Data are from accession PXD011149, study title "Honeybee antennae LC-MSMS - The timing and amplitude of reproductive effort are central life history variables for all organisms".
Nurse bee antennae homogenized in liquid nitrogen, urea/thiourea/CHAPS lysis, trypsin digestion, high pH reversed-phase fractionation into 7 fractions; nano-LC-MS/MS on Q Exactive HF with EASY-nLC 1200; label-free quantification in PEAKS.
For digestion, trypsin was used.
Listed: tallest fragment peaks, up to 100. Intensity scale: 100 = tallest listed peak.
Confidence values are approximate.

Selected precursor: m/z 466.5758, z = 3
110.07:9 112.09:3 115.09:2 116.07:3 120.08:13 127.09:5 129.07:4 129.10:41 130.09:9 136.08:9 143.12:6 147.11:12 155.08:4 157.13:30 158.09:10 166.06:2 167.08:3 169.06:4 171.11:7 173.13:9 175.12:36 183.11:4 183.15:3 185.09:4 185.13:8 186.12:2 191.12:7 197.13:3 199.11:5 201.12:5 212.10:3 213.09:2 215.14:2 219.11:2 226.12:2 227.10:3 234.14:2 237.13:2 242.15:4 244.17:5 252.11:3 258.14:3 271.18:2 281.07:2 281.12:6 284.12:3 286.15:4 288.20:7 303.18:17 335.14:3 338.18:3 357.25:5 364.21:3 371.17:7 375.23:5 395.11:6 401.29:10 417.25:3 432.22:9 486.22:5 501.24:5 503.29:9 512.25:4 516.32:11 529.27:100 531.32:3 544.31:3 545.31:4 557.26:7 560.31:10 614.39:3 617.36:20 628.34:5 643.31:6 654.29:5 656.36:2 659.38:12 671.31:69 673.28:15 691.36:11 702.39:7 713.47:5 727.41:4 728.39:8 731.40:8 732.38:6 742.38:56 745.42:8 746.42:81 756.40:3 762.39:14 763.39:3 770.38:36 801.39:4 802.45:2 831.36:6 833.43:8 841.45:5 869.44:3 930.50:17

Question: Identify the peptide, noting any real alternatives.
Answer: AREEANVVPEGAR
Chance of being right: 0.99

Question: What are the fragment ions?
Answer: 175.12 (y1+); 303.18 (y3+); 432.22 (y4+); 529.27 (y5+); 628.34 (y6+); 727.41 (y7+); 364.21 (y7++); 841.45 (y8+); 486.22 (b4+); 557.26 (b5+); 671.31 (b6+); 770.38 (b7+); 869.44 (b8+); 158.09 (y1-NH3+); 286.15 (y3-NH3+); 512.25 (y5-NH3+); 654.29 (b6-NH3+); 643.31 (a6+); 742.38 (a7+); 284.12 (int(PEG)); 112.09 (R-NH3 immonium)

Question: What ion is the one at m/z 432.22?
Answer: The peak at m/z 432.22 comes from y4+, that is, the last 4 residues (EGAR), charge 1+.

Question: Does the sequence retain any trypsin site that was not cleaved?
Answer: The enzyme failed to cut after R2, giving a count of 1.

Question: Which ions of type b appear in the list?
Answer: b4, b5, b6, b7 and b8.

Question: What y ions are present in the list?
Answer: y1, y3, y4, y5, y6, y7 and y8.